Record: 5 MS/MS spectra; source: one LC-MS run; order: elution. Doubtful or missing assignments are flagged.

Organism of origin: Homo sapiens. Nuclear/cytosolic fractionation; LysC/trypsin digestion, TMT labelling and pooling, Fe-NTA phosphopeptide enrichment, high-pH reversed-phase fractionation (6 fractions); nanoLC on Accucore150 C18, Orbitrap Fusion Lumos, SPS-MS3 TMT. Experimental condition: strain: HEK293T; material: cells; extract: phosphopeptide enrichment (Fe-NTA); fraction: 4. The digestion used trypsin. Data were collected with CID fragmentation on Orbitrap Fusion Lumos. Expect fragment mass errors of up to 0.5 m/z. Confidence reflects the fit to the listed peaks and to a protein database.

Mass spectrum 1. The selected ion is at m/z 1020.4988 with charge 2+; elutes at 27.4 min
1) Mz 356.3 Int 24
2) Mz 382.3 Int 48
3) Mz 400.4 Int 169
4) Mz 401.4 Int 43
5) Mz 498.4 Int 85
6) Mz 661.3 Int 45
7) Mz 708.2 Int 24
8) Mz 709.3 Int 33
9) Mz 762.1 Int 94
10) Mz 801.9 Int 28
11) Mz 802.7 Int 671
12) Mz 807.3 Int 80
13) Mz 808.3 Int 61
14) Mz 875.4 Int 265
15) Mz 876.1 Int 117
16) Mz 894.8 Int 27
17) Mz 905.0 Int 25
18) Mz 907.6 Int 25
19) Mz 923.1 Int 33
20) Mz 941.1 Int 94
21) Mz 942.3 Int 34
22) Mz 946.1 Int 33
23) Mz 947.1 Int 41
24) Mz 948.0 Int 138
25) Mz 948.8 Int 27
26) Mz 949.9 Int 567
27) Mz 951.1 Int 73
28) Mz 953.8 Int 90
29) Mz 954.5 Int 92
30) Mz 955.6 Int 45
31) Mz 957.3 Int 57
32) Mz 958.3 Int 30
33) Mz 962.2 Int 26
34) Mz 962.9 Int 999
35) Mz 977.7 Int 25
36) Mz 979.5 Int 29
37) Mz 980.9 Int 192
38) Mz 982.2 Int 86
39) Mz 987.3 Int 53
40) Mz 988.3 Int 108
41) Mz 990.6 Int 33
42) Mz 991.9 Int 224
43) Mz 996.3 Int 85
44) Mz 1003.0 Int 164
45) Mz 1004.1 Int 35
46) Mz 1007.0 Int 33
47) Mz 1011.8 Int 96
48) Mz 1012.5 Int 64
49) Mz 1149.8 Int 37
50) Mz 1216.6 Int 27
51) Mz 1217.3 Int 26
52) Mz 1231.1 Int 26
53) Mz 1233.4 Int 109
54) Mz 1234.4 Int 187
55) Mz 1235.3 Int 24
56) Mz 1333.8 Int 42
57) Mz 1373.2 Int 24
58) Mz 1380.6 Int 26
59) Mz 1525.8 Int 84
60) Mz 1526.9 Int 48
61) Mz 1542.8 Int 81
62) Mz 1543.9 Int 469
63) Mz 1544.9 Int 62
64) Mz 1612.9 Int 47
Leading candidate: [+229.1629]-TS[+79.9663]PLVSQNNEQGSTLR, 0.85
Explained intensity: 12%
Cleavages seen: 4 of 15
Fragment ions:
1) Mz 356.3 Int 24 [n/a]
2) Mz 382.3 Int 48 [n/a]
3) Mz 400.4 Int 169 [b2-H3PO4]
4) Mz 401.4 Int 43 [b2-H3PO4 M+1]
5) Mz 498.4 Int 85 [b2]
6) Mz 661.3 Int 45 [y6]
7) Mz 708.2 Int 24 [b4]
8) Mz 709.3 Int 33 [b5-H3PO4]
9) Mz 762.1 Int 94 [n/a]
10) Mz 801.9 Int 28 [n/a]
11) Mz 802.7 Int 671 [n/a]
12) Mz 807.3 Int 80 [b5]
13) Mz 808.3 Int 61 [n/a]
14) Mz 875.4 Int 265 [n/a]
15) Mz 876.1 Int 117 [n/a]
16) Mz 894.8 Int 27 [n/a]
17) Mz 905.0 Int 25 [n/a]
18) Mz 907.6 Int 25 [n/a]
19) Mz 923.1 Int 33 [n/a]
20) Mz 941.1 Int 94 [n/a]
21) Mz 942.3 Int 34 [n/a]
22) Mz 946.1 Int 33 [n/a]
23) Mz 947.1 Int 41 [n/a]
24) Mz 948.0 Int 138 [n/a]
25) Mz 948.8 Int 27 [n/a]
26) Mz 949.9 Int 567 [n/a]
27) Mz 951.1 Int 73 [n/a]
28) Mz 953.8 Int 90 [n/a]
29) Mz 954.5 Int 92 [n/a]
30) Mz 955.6 Int 45 [n/a]
31) Mz 957.3 Int 57 [n/a]
32) Mz 958.3 Int 30 [n/a]
33) Mz 962.2 Int 26 [n/a]
34) Mz 962.9 Int 999 [n/a]
35) Mz 977.7 Int 25 [n/a]
36) Mz 979.5 Int 29 [n/a]
37) Mz 980.9 Int 192 [n/a]
38) Mz 982.2 Int 86 [n/a]
39) Mz 987.3 Int 53 [n/a]
40) Mz 988.3 Int 108 [n/a]
41) Mz 990.6 Int 33 [n/a]
42) Mz 991.9 Int 224 [n/a]
43) Mz 996.3 Int 85 [n/a]
44) Mz 1003.0 Int 164 [n/a]
45) Mz 1004.1 Int 35 [n/a]
46) Mz 1007.0 Int 33 [n/a]
47) Mz 1011.8 Int 96 [n/a]
48) Mz 1012.5 Int 64 [n/a]
49) Mz 1149.8 Int 37 [n/a]
50) Mz 1216.6 Int 27 [y11-NH3]
51) Mz 1217.3 Int 26 [n/a]
52) Mz 1231.1 Int 26 [n/a]
53) Mz 1233.4 Int 109 [y11 or b9-NH3]
54) Mz 1234.4 Int 187 [n/a]
55) Mz 1235.3 Int 24 [n/a]
56) Mz 1333.8 Int 42 [n/a]
57) Mz 1373.2 Int 24 [n/a]
58) Mz 1380.6 Int 26 [n/a]
59) Mz 1525.8 Int 84 [y14-NH3]
60) Mz 1526.9 Int 48 [y14-NH3 M+1]
61) Mz 1542.8 Int 81 [y14]
62) Mz 1543.9 Int 469 [n/a]
63) Mz 1544.9 Int 62 [n/a]
64) Mz 1612.9 Int 47 [n/a]

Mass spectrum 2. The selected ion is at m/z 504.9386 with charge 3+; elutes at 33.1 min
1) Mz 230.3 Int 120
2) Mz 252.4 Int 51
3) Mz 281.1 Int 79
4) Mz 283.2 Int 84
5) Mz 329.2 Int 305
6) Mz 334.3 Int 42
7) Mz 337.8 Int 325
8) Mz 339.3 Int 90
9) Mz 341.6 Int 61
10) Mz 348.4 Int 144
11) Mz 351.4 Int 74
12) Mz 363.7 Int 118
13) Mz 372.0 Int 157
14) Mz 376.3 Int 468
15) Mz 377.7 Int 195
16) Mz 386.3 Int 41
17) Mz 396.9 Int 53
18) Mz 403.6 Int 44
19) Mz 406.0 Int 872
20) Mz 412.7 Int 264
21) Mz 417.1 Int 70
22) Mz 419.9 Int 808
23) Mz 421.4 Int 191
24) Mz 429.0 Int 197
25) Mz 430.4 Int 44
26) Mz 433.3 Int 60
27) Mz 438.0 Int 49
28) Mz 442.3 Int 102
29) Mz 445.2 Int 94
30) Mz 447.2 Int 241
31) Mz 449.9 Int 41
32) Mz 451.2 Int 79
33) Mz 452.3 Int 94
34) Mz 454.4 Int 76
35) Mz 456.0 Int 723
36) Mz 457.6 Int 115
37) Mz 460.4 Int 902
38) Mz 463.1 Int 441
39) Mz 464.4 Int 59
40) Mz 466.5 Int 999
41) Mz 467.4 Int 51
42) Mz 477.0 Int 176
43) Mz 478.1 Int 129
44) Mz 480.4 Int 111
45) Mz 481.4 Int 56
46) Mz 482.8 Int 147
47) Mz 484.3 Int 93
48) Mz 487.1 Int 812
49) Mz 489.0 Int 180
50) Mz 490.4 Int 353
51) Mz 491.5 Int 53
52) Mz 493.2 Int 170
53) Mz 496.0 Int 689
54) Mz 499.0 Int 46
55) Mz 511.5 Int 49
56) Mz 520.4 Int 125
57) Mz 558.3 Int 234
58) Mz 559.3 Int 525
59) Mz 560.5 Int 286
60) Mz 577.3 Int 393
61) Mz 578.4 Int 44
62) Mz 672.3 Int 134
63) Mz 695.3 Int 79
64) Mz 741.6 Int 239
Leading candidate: [+229.1629]-TEVLS[+79.9663]PNSK[+229.1629], 0.99
Explained intensity: 35%
Cleavages seen: 7 of 8
Fragment ions:
1) Mz 230.3 Int 120 [n/a]
2) Mz 252.4 Int 51 [n/a]
3) Mz 281.1 Int 79 [n/a]
4) Mz 283.2 Int 84 [n/a]
5) Mz 329.2 Int 305 [n/a]
6) Mz 334.3 Int 42 [n/a]
7) Mz 337.8 Int 325 [y4++]
8) Mz 339.3 Int 90 [n/a]
9) Mz 341.6 Int 61 [n/a]
10) Mz 348.4 Int 144 [n/a]
11) Mz 351.4 Int 74 [n/a]
12) Mz 363.7 Int 118 [n/a]
13) Mz 372.0 Int 157 [n/a]
14) Mz 376.3 Int 468 [y1]
15) Mz 377.7 Int 195 [n/a]
16) Mz 386.3 Int 41 [n/a]
17) Mz 396.9 Int 53 [n/a]
18) Mz 403.6 Int 44 [n/a]
19) Mz 406.0 Int 872 [n/a]
20) Mz 412.7 Int 264 [n/a]
21) Mz 417.1 Int 70 [n/a]
22) Mz 419.9 Int 808 [b6-H3PO4++ or b5++]
23) Mz 421.4 Int 191 [y5++]
24) Mz 429.0 Int 197 [y6-H3PO4++]
25) Mz 430.4 Int 44 [n/a]
26) Mz 433.3 Int 60 [n/a]
27) Mz 438.0 Int 49 [n/a]
28) Mz 442.3 Int 102 [b2-H2O]
29) Mz 445.2 Int 94 [y2-H2O]
30) Mz 447.2 Int 241 [n/a]
31) Mz 449.9 Int 41 [n/a]
32) Mz 451.2 Int 79 [n/a]
33) Mz 452.3 Int 94 [n/a]
34) Mz 454.4 Int 76 [n/a]
35) Mz 456.0 Int 723 [n/a]
36) Mz 457.6 Int 115 [n/a]
37) Mz 460.4 Int 902 [b2]
38) Mz 463.1 Int 441 [y2]
39) Mz 464.4 Int 59 [n/a]
40) Mz 466.5 Int 999 [n/a]
41) Mz 467.4 Int 51 [n/a]
42) Mz 477.0 Int 176 [b7-H3PO4++]
43) Mz 478.1 Int 129 [n/a]
44) Mz 480.4 Int 111 [n/a]
45) Mz 481.4 Int 56 [n/a]
46) Mz 482.8 Int 147 [n/a]
47) Mz 484.3 Int 93 [n/a]
48) Mz 487.1 Int 812 [n/a]
49) Mz 489.0 Int 180 [n/a]
50) Mz 490.4 Int 353 [n/a]
51) Mz 491.5 Int 53 [n/a]
52) Mz 493.2 Int 170 [n/a]
53) Mz 496.0 Int 689 [n/a]
54) Mz 499.0 Int 46 [n/a]
55) Mz 511.5 Int 49 [n/a]
56) Mz 520.4 Int 125 [b8-H3PO4++]
57) Mz 558.3 Int 234 [n/a]
58) Mz 559.3 Int 525 [b3]
59) Mz 560.5 Int 286 [n/a]
60) Mz 577.3 Int 393 [y3]
61) Mz 578.4 Int 44 [y3 M+1]
62) Mz 672.3 Int 134 [b4]
63) Mz 695.3 Int 79 [n/a]
64) Mz 741.6 Int 239 [n/a]

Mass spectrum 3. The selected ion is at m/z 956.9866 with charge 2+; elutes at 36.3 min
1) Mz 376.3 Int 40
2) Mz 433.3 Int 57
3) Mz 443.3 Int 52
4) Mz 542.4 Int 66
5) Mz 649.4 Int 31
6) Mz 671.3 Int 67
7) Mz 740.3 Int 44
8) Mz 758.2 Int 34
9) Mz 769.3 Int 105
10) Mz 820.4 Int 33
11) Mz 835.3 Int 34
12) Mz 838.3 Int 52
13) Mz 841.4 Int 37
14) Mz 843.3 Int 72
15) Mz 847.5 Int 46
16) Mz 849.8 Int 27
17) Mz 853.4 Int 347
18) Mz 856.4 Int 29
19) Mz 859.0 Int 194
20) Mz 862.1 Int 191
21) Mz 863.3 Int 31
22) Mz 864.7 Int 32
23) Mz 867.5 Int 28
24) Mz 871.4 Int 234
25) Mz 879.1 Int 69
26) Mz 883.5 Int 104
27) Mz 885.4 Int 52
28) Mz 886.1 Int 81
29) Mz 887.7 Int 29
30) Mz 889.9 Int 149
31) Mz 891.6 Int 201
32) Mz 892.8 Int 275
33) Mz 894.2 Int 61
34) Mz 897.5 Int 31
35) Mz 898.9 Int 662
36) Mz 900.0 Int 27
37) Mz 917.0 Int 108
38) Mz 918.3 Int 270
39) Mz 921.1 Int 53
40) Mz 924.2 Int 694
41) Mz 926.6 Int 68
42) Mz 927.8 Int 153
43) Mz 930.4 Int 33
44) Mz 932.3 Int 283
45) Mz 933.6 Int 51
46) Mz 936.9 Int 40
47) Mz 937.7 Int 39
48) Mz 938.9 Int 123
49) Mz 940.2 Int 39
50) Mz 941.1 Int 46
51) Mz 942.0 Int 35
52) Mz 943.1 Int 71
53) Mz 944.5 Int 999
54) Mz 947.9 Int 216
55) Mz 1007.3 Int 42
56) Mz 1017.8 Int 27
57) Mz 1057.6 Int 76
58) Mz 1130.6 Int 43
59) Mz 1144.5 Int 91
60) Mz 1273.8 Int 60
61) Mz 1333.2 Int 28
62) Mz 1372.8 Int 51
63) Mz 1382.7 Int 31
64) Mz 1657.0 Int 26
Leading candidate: [+229.1629]-GSS[+79.9663]VESLPPTSEGK[+229.1629], 0.60; alternatively [+229.1629]-GS[+79.9663]SVESLPPTSEGK[+229.1629], 0.35
Localization is not certain.
Fragment ions for the first candidate:
1) Mz 376.3 Int 40 [y1]
2) Mz 433.3 Int 57 [y2]
3) Mz 443.3 Int 52 [b3-H3PO4]
4) Mz 542.4 Int 66 [b4-H3PO4]
5) Mz 649.4 Int 31 [y4]
6) Mz 671.3 Int 67 [b5-H3PO4]
7) Mz 740.3 Int 44 [n/a]
8) Mz 758.2 Int 34 [b6-H3PO4]
9) Mz 769.3 Int 105 [b5]
10) Mz 820.4 Int 33 [n/a]
11) Mz 835.3 Int 34 [n/a]
12) Mz 838.3 Int 52 [b6-H2O]
13) Mz 841.4 Int 37 [n/a]
14) Mz 843.3 Int 72 [n/a]
15) Mz 847.5 Int 46 [y6]
16) Mz 849.8 Int 27 [n/a]
17) Mz 853.4 Int 347 [n/a]
18) Mz 856.4 Int 29 [b6]
19) Mz 859.0 Int 194 [n/a]
20) Mz 862.1 Int 191 [n/a]
21) Mz 863.3 Int 31 [n/a]
22) Mz 864.7 Int 32 [n/a]
23) Mz 867.5 Int 28 [n/a]
24) Mz 871.4 Int 234 [b7-H3PO4]
25) Mz 879.1 Int 69 [n/a]
26) Mz 883.5 Int 104 [n/a]
27) Mz 885.4 Int 52 [n/a]
28) Mz 886.1 Int 81 [n/a]
29) Mz 887.7 Int 29 [n/a]
30) Mz 889.9 Int 149 [n/a]
31) Mz 891.6 Int 201 [n/a]
32) Mz 892.8 Int 275 [n/a]
33) Mz 894.2 Int 61 [n/a]
34) Mz 897.5 Int 31 [n/a]
35) Mz 898.9 Int 662 [n/a]
36) Mz 900.0 Int 27 [n/a]
37) Mz 917.0 Int 108 [n/a]
38) Mz 918.3 Int 270 [n/a]
39) Mz 921.1 Int 53 [n/a]
40) Mz 924.2 Int 694 [n/a]
41) Mz 926.6 Int 68 [y7-H2O]
42) Mz 927.8 Int 153 [n/a]
43) Mz 930.4 Int 33 [n/a]
44) Mz 932.3 Int 283 [n/a]
45) Mz 933.6 Int 51 [n/a]
46) Mz 936.9 Int 40 [n/a]
47) Mz 937.7 Int 39 [n/a]
48) Mz 938.9 Int 123 [n/a]
49) Mz 940.2 Int 39 [n/a]
50) Mz 941.1 Int 46 [n/a]
51) Mz 942.0 Int 35 [n/a]
52) Mz 943.1 Int 71 [n/a]
53) Mz 944.5 Int 999 [y7]
54) Mz 947.9 Int 216 [prec-H2O++]
55) Mz 1007.3 Int 42 [n/a]
56) Mz 1017.8 Int 27 [n/a]
57) Mz 1057.6 Int 76 [y8]
58) Mz 1130.6 Int 43 [n/a]
59) Mz 1144.5 Int 91 [y9]
60) Mz 1273.8 Int 60 [y10]
61) Mz 1333.2 Int 28 [n/a]
62) Mz 1372.8 Int 51 [y11]
63) Mz 1382.7 Int 31 [b12-H3PO4]
64) Mz 1657.0 Int 26 [n/a]

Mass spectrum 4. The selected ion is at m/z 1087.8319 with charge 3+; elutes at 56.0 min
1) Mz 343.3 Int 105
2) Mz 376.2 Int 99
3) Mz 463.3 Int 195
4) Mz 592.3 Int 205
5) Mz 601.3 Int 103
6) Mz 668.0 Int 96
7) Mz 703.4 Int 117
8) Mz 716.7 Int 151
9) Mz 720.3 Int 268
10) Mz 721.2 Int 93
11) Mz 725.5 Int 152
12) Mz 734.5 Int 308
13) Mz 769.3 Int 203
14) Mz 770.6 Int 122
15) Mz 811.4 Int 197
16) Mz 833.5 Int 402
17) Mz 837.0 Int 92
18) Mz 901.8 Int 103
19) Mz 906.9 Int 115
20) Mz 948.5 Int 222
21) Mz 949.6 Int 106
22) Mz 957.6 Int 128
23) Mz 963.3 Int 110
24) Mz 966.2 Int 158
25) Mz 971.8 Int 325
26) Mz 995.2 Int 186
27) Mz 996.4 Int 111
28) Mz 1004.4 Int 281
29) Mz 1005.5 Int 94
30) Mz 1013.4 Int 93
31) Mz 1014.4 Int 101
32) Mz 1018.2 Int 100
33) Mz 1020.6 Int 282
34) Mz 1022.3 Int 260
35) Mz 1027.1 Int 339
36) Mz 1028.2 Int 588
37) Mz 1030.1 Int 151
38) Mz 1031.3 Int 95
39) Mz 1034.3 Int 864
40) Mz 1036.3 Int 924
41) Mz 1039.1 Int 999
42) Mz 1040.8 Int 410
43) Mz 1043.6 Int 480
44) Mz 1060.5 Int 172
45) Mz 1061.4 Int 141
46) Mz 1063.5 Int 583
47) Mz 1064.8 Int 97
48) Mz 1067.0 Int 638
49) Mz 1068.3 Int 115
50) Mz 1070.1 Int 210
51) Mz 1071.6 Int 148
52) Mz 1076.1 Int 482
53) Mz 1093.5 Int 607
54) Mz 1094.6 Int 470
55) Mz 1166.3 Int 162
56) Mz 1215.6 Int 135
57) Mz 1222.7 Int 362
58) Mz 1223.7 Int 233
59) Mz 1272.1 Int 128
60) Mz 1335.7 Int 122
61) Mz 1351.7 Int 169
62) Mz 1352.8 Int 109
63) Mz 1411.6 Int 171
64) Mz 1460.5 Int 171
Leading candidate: [+229.1629]-LPQQDHTT[+79.9663]TTDSEM[+15.9949]EEPYLQESK[+229.1629], 0.20; alternatively [+229.1629]-LPQQDHTTT[+79.9663]TDSEM[+15.9949]EEPYLQESK[+229.1629], 0.20; alternatively [+229.1629]-LPQQDHT[+79.9663]TTTDSEM[+15.9949]EEPYLQESK[+229.1629], 0.20; alternatively [+229.1629]-LPQQDHTTTT[+79.9663]DSEM[+15.9949]EEPYLQESK[+229.1629], 0.15
Localization is not certain.
Fragment ions for the first candidate:
1) Mz 343.3 Int 105 [b1]
2) Mz 376.2 Int 99 [y1]
3) Mz 463.3 Int 195 [y2]
4) Mz 592.3 Int 205 [y3]
5) Mz 601.3 Int 103 [n/a]
6) Mz 668.0 Int 96 [b10-H3PO4++]
7) Mz 703.4 Int 117 [y4-NH3]
8) Mz 716.7 Int 151 [n/a]
9) Mz 720.3 Int 268 [y4]
10) Mz 721.2 Int 93 [y4 M+1]
11) Mz 725.5 Int 152 [b11-H3PO4++]
12) Mz 734.5 Int 308 [n/a]
13) Mz 769.3 Int 203 [n/a]
14) Mz 770.6 Int 122 [n/a]
15) Mz 811.4 Int 197 [b5]
16) Mz 833.5 Int 402 [y5]
17) Mz 837.0 Int 92 [n/a]
18) Mz 901.8 Int 103 [n/a]
19) Mz 906.9 Int 115 [n/a]
20) Mz 948.5 Int 222 [b6]
21) Mz 949.6 Int 106 [b6 M+1]
22) Mz 957.6 Int 128 [n/a]
23) Mz 963.3 Int 110 [n/a]
24) Mz 966.2 Int 158 [y14++]
25) Mz 971.8 Int 325 [b15-H3PO4++]
26) Mz 995.2 Int 186 [n/a]
27) Mz 996.4 Int 111 [n/a]
28) Mz 1004.4 Int 281 [n/a]
29) Mz 1005.5 Int 94 [n/a]
30) Mz 1013.4 Int 93 [n/a]
31) Mz 1014.4 Int 101 [n/a]
32) Mz 1018.2 Int 100 [n/a]
33) Mz 1020.6 Int 282 [b15++]
34) Mz 1022.3 Int 260 [n/a]
35) Mz 1027.1 Int 339 [n/a]
36) Mz 1028.2 Int 588 [n/a]
37) Mz 1030.1 Int 151 [n/a]
38) Mz 1031.3 Int 95 [n/a]
39) Mz 1034.3 Int 864 [n/a]
40) Mz 1036.3 Int 924 [b16-H3PO4++]
41) Mz 1039.1 Int 999 [n/a]
42) Mz 1040.8 Int 410 [n/a]
43) Mz 1043.6 Int 480 [n/a]
44) Mz 1060.5 Int 172 [n/a]
45) Mz 1061.4 Int 141 [n/a]
46) Mz 1063.5 Int 583 [n/a]
47) Mz 1064.8 Int 97 [n/a]
48) Mz 1067.0 Int 638 [n/a]
49) Mz 1068.3 Int 115 [n/a]
50) Mz 1070.1 Int 210 [n/a]
51) Mz 1071.6 Int 148 [n/a]
52) Mz 1076.1 Int 482 [b16-H2O++]
53) Mz 1093.5 Int 607 [y7]
54) Mz 1094.6 Int 470 [y7 M+1]
55) Mz 1166.3 Int 162 [b18-H3PO4++]
56) Mz 1215.6 Int 135 [n/a]
57) Mz 1222.7 Int 362 [y8]
58) Mz 1223.7 Int 233 [y8 M+1]
59) Mz 1272.1 Int 128 [n/a]
60) Mz 1335.7 Int 122 [b20++]
61) Mz 1351.7 Int 169 [y9]
62) Mz 1352.8 Int 109 [y9 M+1]
63) Mz 1411.6 Int 171 [y21++]
64) Mz 1460.5 Int 171 [y22++]

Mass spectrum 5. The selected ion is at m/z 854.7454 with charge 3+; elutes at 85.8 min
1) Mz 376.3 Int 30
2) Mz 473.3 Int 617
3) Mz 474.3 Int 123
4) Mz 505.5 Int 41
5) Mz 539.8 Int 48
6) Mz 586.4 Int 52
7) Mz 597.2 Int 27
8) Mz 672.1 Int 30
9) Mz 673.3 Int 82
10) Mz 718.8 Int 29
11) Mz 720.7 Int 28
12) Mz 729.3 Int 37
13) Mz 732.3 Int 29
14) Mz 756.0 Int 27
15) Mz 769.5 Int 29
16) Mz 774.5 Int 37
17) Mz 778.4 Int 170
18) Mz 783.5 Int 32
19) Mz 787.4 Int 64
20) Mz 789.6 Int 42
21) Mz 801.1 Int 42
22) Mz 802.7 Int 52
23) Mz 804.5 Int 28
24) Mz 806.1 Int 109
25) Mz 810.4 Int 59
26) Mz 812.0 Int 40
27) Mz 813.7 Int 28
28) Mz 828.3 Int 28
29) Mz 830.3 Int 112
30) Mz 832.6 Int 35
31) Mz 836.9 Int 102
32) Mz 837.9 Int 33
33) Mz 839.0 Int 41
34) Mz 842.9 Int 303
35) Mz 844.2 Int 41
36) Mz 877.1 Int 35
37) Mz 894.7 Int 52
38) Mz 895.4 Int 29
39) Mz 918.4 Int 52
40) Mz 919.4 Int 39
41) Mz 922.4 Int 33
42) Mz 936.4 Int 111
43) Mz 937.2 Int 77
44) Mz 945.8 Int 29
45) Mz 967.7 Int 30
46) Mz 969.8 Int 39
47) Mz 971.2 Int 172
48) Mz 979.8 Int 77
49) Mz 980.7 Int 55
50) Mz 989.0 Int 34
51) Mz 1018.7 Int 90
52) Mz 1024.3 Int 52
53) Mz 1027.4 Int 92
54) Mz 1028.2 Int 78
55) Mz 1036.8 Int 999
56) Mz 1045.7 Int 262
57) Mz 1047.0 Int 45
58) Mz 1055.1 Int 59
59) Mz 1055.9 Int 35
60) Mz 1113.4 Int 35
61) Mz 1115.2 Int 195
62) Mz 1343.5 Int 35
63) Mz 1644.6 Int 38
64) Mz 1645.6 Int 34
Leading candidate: [+229.1629]-EELMS[+79.9663]SDLEETAGSTSIPK[+229.1629], 0.55; alternatively [+229.1629]-EELMSS[+79.9663]DLEETAGSTSIPK[+229.1629], 0.40
Localization is not certain.
Fragment ions for the first candidate:
1) Mz 376.3 Int 30 [y1]
2) Mz 473.3 Int 617 [y2]
3) Mz 474.3 Int 123 [y2 M+1]
4) Mz 505.5 Int 41 [n/a]
5) Mz 539.8 Int 48 [n/a]
6) Mz 586.4 Int 52 [y3]
7) Mz 597.2 Int 27 [n/a]
8) Mz 672.1 Int 30 [n/a]
9) Mz 673.3 Int 82 [y4]
10) Mz 718.8 Int 29 [n/a]
11) Mz 720.7 Int 28 [n/a]
12) Mz 729.3 Int 37 [n/a]
13) Mz 732.3 Int 29 [b4]
14) Mz 756.0 Int 27 [n/a]
15) Mz 769.5 Int 29 [n/a]
16) Mz 774.5 Int 37 [y5]
17) Mz 778.4 Int 170 [b11-H2O++]
18) Mz 783.5 Int 32 [n/a]
19) Mz 787.4 Int 64 [b11++]
20) Mz 789.6 Int 42 [n/a]
21) Mz 801.1 Int 42 [n/a]
22) Mz 802.7 Int 52 [n/a]
23) Mz 804.5 Int 28 [n/a]
24) Mz 806.1 Int 109 [n/a]
25) Mz 810.4 Int 59 [n/a]
26) Mz 812.0 Int 40 [n/a]
27) Mz 813.7 Int 28 [n/a]
28) Mz 828.3 Int 28 [n/a]
29) Mz 830.3 Int 112 [n/a]
30) Mz 832.6 Int 35 [y14++]
31) Mz 836.9 Int 102 [n/a]
32) Mz 837.9 Int 33 [n/a]
33) Mz 839.0 Int 41 [n/a]
34) Mz 842.9 Int 303 [n/a]
35) Mz 844.2 Int 41 [n/a]
36) Mz 877.1 Int 35 [n/a]
37) Mz 894.7 Int 52 [n/a]
38) Mz 895.4 Int 29 [n/a]
39) Mz 918.4 Int 52 [y7]
40) Mz 919.4 Int 39 [y7 M+1]
41) Mz 922.4 Int 33 [n/a]
42) Mz 936.4 Int 111 [b15-H2O++]
43) Mz 937.2 Int 77 [n/a]
44) Mz 945.8 Int 29 [n/a]
45) Mz 967.7 Int 30 [n/a]
46) Mz 969.8 Int 39 [n/a]
47) Mz 971.2 Int 172 [n/a]
48) Mz 979.8 Int 77 [n/a]
49) Mz 980.7 Int 55 [n/a]
50) Mz 989.0 Int 34 [n/a]
51) Mz 1018.7 Int 90 [n/a]
52) Mz 1024.3 Int 52 [n/a]
53) Mz 1027.4 Int 92 [n/a]
54) Mz 1028.2 Int 78 [n/a]
55) Mz 1036.8 Int 999 [b17-H2O++]
56) Mz 1045.7 Int 262 [b17++]
57) Mz 1047.0 Int 45 [n/a]
58) Mz 1055.1 Int 59 [n/a]
59) Mz 1055.9 Int 35 [n/a]
60) Mz 1113.4 Int 35 [n/a]
61) Mz 1115.2 Int 195 [n/a]
62) Mz 1343.5 Int 35 [b9]
63) Mz 1644.6 Int 38 [b12]
64) Mz 1645.6 Int 34 [b12 M+1]